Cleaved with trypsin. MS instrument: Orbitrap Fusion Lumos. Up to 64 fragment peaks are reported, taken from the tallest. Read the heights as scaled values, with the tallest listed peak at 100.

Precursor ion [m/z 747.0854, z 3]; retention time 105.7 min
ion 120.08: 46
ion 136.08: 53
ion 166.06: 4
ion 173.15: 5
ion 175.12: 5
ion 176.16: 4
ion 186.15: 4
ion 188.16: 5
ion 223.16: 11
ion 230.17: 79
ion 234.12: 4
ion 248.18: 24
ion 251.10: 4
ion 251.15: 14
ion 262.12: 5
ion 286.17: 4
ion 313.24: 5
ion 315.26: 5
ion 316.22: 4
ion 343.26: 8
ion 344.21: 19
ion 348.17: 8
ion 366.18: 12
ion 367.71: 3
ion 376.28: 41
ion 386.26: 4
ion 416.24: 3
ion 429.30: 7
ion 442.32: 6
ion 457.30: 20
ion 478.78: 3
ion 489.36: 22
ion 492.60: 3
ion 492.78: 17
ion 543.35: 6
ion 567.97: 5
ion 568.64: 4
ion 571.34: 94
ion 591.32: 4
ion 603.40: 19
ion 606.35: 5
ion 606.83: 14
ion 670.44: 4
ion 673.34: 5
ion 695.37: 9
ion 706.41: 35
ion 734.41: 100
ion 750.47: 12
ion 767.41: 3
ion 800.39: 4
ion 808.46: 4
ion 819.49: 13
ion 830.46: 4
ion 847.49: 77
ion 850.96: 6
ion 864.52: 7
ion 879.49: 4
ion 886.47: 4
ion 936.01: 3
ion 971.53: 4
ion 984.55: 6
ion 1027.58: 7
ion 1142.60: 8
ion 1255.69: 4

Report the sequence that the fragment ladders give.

The neutral mass is 2238.234 Da for the 3+ precursor at m/z 747.0854.

y series (read from the C-terminus; start 19.018, water plus a proton):
y1 376.28: +357.26 = K(+229.16)
y2 489.36: +113.08 = L/I
y3 603.40: +114.04 = N
y4 750.47: +147.07 = F
y5 864.52: +114.05 = N
y6 1027.58: +163.06 = Y
y7 1142.60: +115.02 = D
y8 1255.69: +113.09 = L/I
Spacing between the final y ion and MH+: 983.55 = a gap of unknown composition

b ions: N-terminus first, starting mass one proton (1.007):
b1 344.21: +343.20 = N with the terminal +229.16
b2 457.30: +113.09 = L/I
b3 571.34: +114.04 = N
b4 734.41: +163.07 = Y
b5 847.49: +113.08 = L/I
b6 984.55: +137.06 = H

The matching sequence is [TMT6plex]-NLNYLHLDYNFNLK[TMT6plex], which has a calculated mass of 2238.220 Da. Caveat: nothing in these steps tells L from I.

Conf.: 0.99
Fragment ions: 734.41: b4+ | 571.34: b3+ | 230.17: cleaved tag | 847.49: b5+ | 136.08: imm(Y) | 120.08: imm(F) | 376.28: y1+ | 706.41: a4+ | 489.36: y2+ | 457.30: b2+ | 344.21: b1+ | 603.40: y3+ | 492.78: b6++ | 606.83: b8++ | 251.15: LH internal | 819.49: a5+ | 750.47: y4+ | 366.18: HLD internal | 223.16: LH-CO internal | 1142.60: y7+ | 429.30: a2+ | 864.52: y5+ | 1027.58: y6+ | 543.35: a3+ | 984.55: b6+ | 262.12: NF internal | 830.46: b5-NH3+ | 234.12: NF-CO internal | 316.22: a1+ | 1255.69: y8+